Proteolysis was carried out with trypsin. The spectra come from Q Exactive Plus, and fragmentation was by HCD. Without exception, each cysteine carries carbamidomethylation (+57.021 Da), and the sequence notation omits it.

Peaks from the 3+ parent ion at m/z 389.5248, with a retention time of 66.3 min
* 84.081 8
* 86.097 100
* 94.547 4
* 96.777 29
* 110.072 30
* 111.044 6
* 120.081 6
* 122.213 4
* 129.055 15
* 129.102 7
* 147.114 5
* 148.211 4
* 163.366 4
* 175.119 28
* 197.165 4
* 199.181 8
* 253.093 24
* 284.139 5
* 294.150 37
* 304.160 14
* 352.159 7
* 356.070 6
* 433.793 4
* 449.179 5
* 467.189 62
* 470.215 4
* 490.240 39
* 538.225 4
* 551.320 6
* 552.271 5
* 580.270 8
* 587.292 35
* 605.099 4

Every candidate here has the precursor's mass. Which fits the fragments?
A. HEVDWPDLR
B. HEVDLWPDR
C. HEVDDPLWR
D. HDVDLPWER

The peptide is HDVDLPWER (D). Matched fragment ions of the b and y series: 1 for A, 1 for B, 1 for C and 9 for D.

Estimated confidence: 99%
Assignments: imm. L/I (86.097), imm. H (110.072), y1 (175.119), b2 (253.093), internal PW (284.139), y4^2+ (294.150), y2 (304.160), b3 (352.159), b4-H2O (449.179), b4 (467.189), y3 (490.240), b5 (580.270), y4 (587.292)